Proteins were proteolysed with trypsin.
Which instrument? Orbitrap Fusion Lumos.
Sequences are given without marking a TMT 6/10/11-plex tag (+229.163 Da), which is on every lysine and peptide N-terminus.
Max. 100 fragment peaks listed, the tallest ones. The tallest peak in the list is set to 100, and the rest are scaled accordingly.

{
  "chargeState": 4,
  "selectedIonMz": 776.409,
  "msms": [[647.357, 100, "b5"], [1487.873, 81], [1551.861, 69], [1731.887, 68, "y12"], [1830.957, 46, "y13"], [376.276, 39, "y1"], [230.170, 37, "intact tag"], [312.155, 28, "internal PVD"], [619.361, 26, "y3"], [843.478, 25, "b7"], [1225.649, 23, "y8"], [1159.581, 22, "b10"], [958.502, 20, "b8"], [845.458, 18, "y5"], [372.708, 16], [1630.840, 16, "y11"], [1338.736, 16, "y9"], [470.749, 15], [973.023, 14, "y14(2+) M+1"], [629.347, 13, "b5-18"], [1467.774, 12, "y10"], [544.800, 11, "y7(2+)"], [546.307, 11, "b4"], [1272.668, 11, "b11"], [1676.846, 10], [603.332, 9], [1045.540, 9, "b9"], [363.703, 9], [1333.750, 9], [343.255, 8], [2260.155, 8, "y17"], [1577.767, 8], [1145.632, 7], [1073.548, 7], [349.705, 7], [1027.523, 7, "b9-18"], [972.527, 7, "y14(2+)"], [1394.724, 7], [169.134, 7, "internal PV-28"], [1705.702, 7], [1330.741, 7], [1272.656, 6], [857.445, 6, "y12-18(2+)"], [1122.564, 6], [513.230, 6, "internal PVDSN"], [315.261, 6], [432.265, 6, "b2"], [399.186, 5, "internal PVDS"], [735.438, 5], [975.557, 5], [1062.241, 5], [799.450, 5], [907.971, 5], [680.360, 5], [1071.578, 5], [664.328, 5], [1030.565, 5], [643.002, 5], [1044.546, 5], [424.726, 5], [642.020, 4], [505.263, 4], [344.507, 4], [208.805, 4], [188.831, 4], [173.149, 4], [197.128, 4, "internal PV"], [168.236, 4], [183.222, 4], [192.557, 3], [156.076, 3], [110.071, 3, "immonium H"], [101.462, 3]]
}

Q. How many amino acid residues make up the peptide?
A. It contains 24 residues.

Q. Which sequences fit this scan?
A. TTGGTPVDSNLVTYELHSRPEQDK (99%)